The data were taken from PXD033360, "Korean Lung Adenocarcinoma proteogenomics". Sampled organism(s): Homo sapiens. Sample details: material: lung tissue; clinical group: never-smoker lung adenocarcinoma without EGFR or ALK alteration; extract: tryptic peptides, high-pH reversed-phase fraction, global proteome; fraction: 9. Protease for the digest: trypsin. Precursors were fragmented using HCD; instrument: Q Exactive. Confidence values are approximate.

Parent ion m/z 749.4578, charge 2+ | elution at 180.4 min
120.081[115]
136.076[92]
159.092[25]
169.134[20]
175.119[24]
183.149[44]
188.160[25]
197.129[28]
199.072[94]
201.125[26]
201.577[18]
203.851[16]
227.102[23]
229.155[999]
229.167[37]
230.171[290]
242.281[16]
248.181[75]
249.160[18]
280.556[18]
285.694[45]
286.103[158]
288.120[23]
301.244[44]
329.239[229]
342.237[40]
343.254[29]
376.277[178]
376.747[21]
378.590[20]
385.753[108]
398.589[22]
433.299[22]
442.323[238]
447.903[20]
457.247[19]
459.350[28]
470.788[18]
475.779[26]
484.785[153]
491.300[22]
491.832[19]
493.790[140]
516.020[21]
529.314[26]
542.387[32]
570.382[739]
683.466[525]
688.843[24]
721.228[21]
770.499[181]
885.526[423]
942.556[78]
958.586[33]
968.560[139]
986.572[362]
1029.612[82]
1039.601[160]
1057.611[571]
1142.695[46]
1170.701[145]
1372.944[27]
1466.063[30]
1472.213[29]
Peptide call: [TMT6plex]-VLQLSDTAIVPI
Assignment confidence: confident
Other possibilities: -
PTMs: a TMT 6/10/11-plex tag on the N-terminus
Share of listed intensity explained: 72%
Bond coverage: 10 of 11
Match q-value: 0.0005
Protein's organism: Homo sapiens
Precursor neutral mass: 1496.901 Da
Fragment matches:
169.134,int. VP-CO
197.129,int. VP
201.125,int. LS
229.155,y2+
230.171,cleaved tag
288.120,int. DTA
301.244,a1+
329.239,b1+
442.323,b2+
542.387,a3+
570.382,b3+
683.466,b4+
770.499,b5+
885.526,b6+
968.560,b7-H2O+
986.572,b7+
1029.612,a8+
1039.601,b8-H2O+
1057.611,b8+
1142.695,a9+
1170.701,b9+